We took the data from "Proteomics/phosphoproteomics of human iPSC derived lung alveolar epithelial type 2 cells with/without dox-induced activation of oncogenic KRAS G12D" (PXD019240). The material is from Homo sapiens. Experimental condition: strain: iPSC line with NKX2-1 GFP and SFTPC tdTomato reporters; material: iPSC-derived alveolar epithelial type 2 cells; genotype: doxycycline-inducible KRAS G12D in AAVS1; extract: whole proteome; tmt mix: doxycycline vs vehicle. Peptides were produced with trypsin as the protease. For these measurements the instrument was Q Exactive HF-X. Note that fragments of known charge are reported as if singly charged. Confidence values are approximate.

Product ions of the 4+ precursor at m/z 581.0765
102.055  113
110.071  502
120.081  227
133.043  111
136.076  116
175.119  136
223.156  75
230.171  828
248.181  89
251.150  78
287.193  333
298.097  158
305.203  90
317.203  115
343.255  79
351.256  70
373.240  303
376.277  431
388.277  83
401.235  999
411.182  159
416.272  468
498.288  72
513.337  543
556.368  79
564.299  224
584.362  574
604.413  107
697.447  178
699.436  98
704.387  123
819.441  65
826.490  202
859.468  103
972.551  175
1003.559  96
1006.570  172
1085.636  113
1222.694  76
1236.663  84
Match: [TMT6plex]-SVPAIEIC[Carbamidomethyl]HLLC[Carbamidomethyl]SVHK[TMT6plex] (confidence 0.99)
Modified residues: a TMT 6/10/11-plex tag on the N-terminus, carbamidomethylation on C8, carbamidomethylation on C12 and a TMT 6/10/11-plex tag on K16; Molecular formula: C97[13C]8H175N25[15N]2O27S2; Monoisotopic mass: 2320.2801 Da; Mass error: -1.4 ppm; Matched intensity: 62%; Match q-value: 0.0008; Organism: Homo sapiens; Order not fixed by the main ion series: P3-A4, I7-C8, S13-V14
Fragment matches: 230.171 is tag ion, 584.362 is b4, 513.337 is y2, 110.071 is H immonium, 416.272 is b2, 376.277 is y1, 826.490 is b6, 697.447 is b5, 972.551 is y6, 411.182 is internal IC[Carbamidomethyl]H, 298.097 is internal C[Carbamidomethyl]H, 317.203 is b1, 102.055 is E immonium, 1085.636 is y7, 133.043 is C(cam) immonium, 859.468 is y5, 699.436 is y4, 1236.663 is b9, 388.277 is a2, 556.368 is a4, 251.150 is internal HL, 1222.694 is y8, 223.156 is internal HL-CO